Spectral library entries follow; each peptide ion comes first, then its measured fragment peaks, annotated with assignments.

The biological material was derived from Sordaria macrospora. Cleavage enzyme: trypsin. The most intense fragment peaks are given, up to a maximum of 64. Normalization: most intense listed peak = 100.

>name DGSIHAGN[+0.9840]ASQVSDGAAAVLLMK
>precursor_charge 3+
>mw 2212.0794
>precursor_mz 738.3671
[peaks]
2255.506 <4>; 1615.151 <4>; 1174.635 <13>;
1138.499 <8> b12; 1075.583 <100> y11; 1058.564 <11> y11-NH3;
1039.444 <89> b11; 1032.513 <39>; 1021.431 <41> b11-H2O;
989.536 <18>; 988.547 <33> y10; 935.462 <32>;
928.406 <4>; 911.387 <26> b10; 902.465 <5>;
893.371 <26> b10-H2O; 886.416 <4>; 881.355 <4>;
873.520 <52> y9; 865.335 <28>; 824.352 <60> b9;
816.501 <10> y8; 798.422 <4>; 796.349 <7>;
753.314 <21> b8; 745.466 <52> y7; 724.363 <11>;
711.409 <4>; 685.339 <3>; 674.424 <24> y6;
638.289 <7> b7; 603.389 <15> y5; 603.236 <17>;
598.319 <8>; 581.266 <18> b6; 572.266 <5>;
561.303 <41>; 554.257 <6>; 516.756 <14>;
511.223 <5> b11-H2O 2+; 510.231 <15> b5; 504.321 <29> y4;
488.216 <3>; 485.234 <4>; 464.248 <6>;
455.192 <5>; 452.190 <4>; 447.192 <3> b10-H2O 2+;
391.237 <15> y3; 360.155 <12>; 284.197 <4> internal AVL;
278.153 <17> y2; 274.186 <3>; 270.145 <3>;
263.101 <3>; 263.069 <9>; 260.088 <15> b3;
244.093 <4> internal AGN[+0.9840]; 227.176 <4> internal LL; 217.134 <10>;
216.098 <25> internal SQ; 203.067 <6> internal SD; 198.087 <10> internal SQ-H2O;
185.164 <4>
$$$$
Estimated probability: 0.98

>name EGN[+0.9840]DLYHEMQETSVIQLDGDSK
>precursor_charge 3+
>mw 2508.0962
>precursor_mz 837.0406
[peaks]
1627.674 <31>; 1609.638 <9>; 1530.627 <6>;
1517.571 <13> b13-H2O; 1499.564 <25>; 1481.571 <11>;
1430.545 <10> b12-H2O; 1348.532 <6>; 1329.506 <26> b11-H2O;
1314.545 <12>; 1291.631 <8> y12; 1273.557 <7>;
1218.481 <16> b10; 1200.460 <28> b10-H2O; 1183.514 <20>;
1162.606 <21> y11; 1144.501 <7>; 1090.429 <17> b9;
1082.464 <24>; 1072.400 <39> b9-H2O; 1061.551 <40> y10;
1015.457 <6>; 1013.441 <22>; 1011.425 <27>;
1004.435 <8>; 997.443 <7>; 993.419 <6>;
974.514 <20> y9; 960.376 <6>; 941.360 <31> b8-H2O;
926.405 <9>; 883.483 <7>; 882.387 <20>;
875.448 <100> y8; 827.481 <7>; 812.319 <10> b7-H2O;
762.362 <53> y7; 753.340 <20>; 745.336 <44> y7-NH3;
744.352 <13> y7-H2O; 743.357 <8>; 712.327 <8>;
694.317 <7>; 674.269 <6> b11 2+; 666.313 <10>;
634.304 <55> y6; 601.299 <15>; 551.283 <10>;
521.219 <33> y5; 512.196 <9> b5-H2O; 485.271 <7>;
467.262 <8>; 422.239 <12>; 406.193 <29> y4;
399.202 <13>; 399.114 <17> b4-H2O; 396.228 <8>;
386.200 <14>; 371.206 <12>; 315.165 <7>;
283.139 <15>; 242.150 <12> internal IQ; 234.144 <29> y2;
214.118 <9>
$$$$
Estimated probability: 0.95

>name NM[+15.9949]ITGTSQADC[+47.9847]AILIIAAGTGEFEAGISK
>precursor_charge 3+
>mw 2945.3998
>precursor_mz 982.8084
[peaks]
1596.709 <7>; 1576.842 <4>; 1537.794 <4>;
1484.628 <6>; 1483.644 <26> b14; 1466.607 <6> b14-NH3;
1445.733 <5>; 1370.556 <47> b13; 1352.536 <8> b13-H2O;
1350.681 <17> y14; 1337.702 <5>; 1332.685 <8> y14-H2O;
1257.469 <47> b12; 1239.467 <6> b12-H2O; 1239.446 <13>;
1237.614 <26> y13; 1222.484 <4>; 1219.597 <17> y13-H2O;
1186.436 <9> b11; 1175.502 <15>; 1166.569 <54> y12;
1157.469 <4>; 1148.559 <13> y12-H2O; 1109.479 <4>;
1095.532 <100> y11; 1078.509 <8> y11-NH3; 1077.522 <11> y11-H2O;
1038.509 <28> y10; 1035.442 <6> b10; 996.396 <11>;
963.432 <4>; 937.463 <40> y9; 920.424 <4>;
895.352 <5>; 883.308 <12>; 880.433 <10> y8;
862.404 <4>; 850.365 <8>; 849.378 <7> b8;
844.381 <4>; 831.367 <4> b8-H2O; 782.260 <4>;
763.325 <4>; 751.398 <16> y7; 737.278 <7>;
703.311 <5> b7-H2O; 635.280 <4>; 634.285 <20> b6;
629.237 <5>; 624.192 <6>; 617.266 <4> b6-NH3;
616.273 <5> b6-H2O; 604.330 <9> y6; 537.162 <4>;
522.186 <5>; 476.218 <19> b4; 475.287 <20> y5;
404.251 <15> y4; 375.169 <21> b3; 347.228 <4> y3;
298.214 <4> internal AIL; 262.086 <29> b2; 234.144 <23> y2;
227.175 <10> internal IL
$$$$
Estimated probability: 0.90

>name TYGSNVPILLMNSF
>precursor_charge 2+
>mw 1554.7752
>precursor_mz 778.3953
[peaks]
1058.575 <22> b10; 1040.579 <14> b10-H2O; 945.503 <36> b9;
934.508 <31> y8; 927.493 <12> b9-H2O; 917.485 <23> y8-NH3;
916.487 <8> y8-H2O; 832.412 <23> b8; 769.427 <24>;
752.400 <6>; 719.339 <6> b7; 682.397 <23> internal PILLMN;
665.371 <6>; 622.281 <59> b6; 611.286 <8> y5;
605.260 <26> b6-NH3; 604.272 <55> b6-H2O; 594.271 <24>;
587.245 <30>; 586.261 <6>; 577.262 <13>;
568.354 <28> internal PILLM; 559.255 <16>; 523.212 <13> b5;
521.235 <13>; 506.187 <14> b5-NH3; 505.205 <19> b5-H2O;
498.202 <13> y4; 488.177 <17>; 481.173 <14> y4-NH3;
480.191 <16> y4-H2O; 476.214 <6>; 463.161 <8>;
460.180 <6>; 446.209 <12> internal LMNS; 437.312 <56> internal PILL;
409.319 <19>; 367.161 <27> y3; 358.172 <19> internal GSNV;
350.134 <25> y3-NH3; 349.151 <28> y3-H2O; 333.122 <24> internal MNS;
330.178 <10>; 324.228 <85> internal PIL; 304.129 <14> b3-H2O;
265.117 <20> b2; 259.104 <14> internal GSN; 253.118 <53> y2;
246.091 <46> internal MN; 245.132 <11> internal LM; 237.123 <100> a2;
235.108 <25> y2-H2O; 227.175 <16> internal IL; 217.137 <9> internal LM-CO;
211.144 <36> internal PI; 207.113 <9>; 202.082 <58> internal SN;
183.149 <22> internal PI-CO; 174.087 <16> internal SN-CO; 169.134 <9>;
166.086 <40> y1; 157.061 <11>; 136.076 <18> imm(Y);
120.081 <36> imm(F)
$$$$
Estimated probability: 0.99